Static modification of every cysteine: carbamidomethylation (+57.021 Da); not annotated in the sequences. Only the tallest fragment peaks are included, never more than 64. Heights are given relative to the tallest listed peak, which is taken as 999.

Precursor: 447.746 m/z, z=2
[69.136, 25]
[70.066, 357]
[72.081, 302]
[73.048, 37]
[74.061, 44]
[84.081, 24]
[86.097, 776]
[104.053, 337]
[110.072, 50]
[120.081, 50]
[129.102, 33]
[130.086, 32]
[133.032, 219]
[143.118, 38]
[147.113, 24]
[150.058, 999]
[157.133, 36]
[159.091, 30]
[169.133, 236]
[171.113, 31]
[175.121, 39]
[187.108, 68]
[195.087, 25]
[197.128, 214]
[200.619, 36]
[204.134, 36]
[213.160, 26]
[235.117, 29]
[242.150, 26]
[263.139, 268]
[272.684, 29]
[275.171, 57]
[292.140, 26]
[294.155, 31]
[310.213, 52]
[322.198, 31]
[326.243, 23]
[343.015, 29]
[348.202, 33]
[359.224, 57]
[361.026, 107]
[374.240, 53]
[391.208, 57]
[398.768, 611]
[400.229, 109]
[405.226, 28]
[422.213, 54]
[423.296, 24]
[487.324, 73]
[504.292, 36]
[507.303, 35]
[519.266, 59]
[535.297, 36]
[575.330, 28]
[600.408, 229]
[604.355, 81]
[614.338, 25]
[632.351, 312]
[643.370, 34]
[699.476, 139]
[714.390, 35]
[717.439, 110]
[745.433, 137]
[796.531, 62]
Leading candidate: LPHGVAGLM (98%)
Backbone bonds with an ion: 6 of 8 | Order not shown by the fragments: L1-H3
Matched peaks: 70.066 [imm. P], 72.081 [imm. V], 86.097 [imm. L/I], 104.053 [imm. M], 110.072 [imm. H], 143.118 [internal VA-CO], 150.058 [y1], 171.113 [internal VA], 195.087 [internal HG], 235.117 [internal PH], 242.150 [internal AGL], 263.139 [y2], 292.140 [internal PHG], 294.155 [internal HGV], 348.202 [b3], 391.208 [y4], 405.226 [b4], 504.292 [b5], 519.266 [internal PHGVAG], 575.330 [b6], 604.355 [a7], 614.338 [b7-H2O], 632.351 [b7], 717.439 [a8], 745.433 [b8]
Likely co-fragmented peptide: VPVLLVAGK/2 at m/z 448.30, with 147.113 [y1], 197.128 [b2], 204.134 [y2], 275.171 [y3], 374.240 [y4], 487.324 [y5], 600.408 [y6], 699.476 [y7], 796.531 [y8]

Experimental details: The sample was sourced from Methylocystis hydrogenophila. Sample details: strain: SC2; material: cells. Protein digestion was performed with trypsin. Acquisition instrument: Q Exactive.